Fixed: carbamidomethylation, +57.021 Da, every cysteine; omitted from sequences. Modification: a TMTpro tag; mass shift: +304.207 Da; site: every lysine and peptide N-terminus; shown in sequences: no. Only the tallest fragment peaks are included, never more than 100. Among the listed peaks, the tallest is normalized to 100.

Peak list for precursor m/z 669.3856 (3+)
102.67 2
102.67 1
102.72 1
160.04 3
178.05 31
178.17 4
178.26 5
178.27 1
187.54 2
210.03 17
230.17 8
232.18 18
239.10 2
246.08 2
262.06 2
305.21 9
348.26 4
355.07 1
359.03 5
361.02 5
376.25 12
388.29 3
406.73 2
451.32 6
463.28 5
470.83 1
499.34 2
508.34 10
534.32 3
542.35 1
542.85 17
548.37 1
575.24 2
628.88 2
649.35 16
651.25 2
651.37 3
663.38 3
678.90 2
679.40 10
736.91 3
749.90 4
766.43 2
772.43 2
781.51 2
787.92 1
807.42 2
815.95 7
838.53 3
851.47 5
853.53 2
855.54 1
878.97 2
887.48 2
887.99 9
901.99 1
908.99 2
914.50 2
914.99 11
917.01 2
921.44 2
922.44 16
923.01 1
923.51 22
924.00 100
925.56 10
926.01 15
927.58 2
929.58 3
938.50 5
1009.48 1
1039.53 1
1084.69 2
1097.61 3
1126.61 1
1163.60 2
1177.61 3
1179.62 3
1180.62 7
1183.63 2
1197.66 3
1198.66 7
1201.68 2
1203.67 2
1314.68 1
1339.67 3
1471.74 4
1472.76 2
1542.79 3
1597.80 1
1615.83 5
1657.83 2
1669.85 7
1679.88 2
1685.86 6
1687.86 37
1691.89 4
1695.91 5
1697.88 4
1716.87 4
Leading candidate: ASADTGDSGKGK (confidence 0.99)
Formula: C66[13C]21H147N17[15N]6O29
Calculated mass: 2005.1262 Da
Explained intensity: 23%
Cleavages seen: 11 of 11
Protein: Myosin-6 (Myh6, Q02566)
Protein's organism: Mus musculus
Observed mass: 2005.135 Da
Stretches of unproven order: none
Fragment ions: {"intact tag": 305.21, "a1": 348.26, "b1": 376.25, "y1": 451.32, "b2": 463.28, "y3(2+)": 470.83, "y4(2+)": 499.34, "y2": 508.34, "b3": 534.32, "y5(2+)": 542.85, "y7(2+)": 628.88, "b4": 649.35, "prec-H2O(3+)": 663.38, "y8(2+)": 679.40, "y9(2+)": 736.91, "b10(2+)": 749.90, "y10(2+)": 772.43, "b6": 807.42, "y11(2+)": 815.95, "b7": 922.44, "b8": 1009.48, "y5": 1084.69}

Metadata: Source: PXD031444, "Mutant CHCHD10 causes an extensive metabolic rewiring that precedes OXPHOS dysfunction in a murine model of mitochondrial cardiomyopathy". Sample organism: Mus musculus. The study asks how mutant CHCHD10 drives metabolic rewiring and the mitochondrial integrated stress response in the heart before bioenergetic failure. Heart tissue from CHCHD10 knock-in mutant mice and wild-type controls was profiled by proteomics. Sample details: material: heart. The proteins had been digested by trypsin. Instrument = Orbitrap Fusion Lumos; fragmentation = HCD.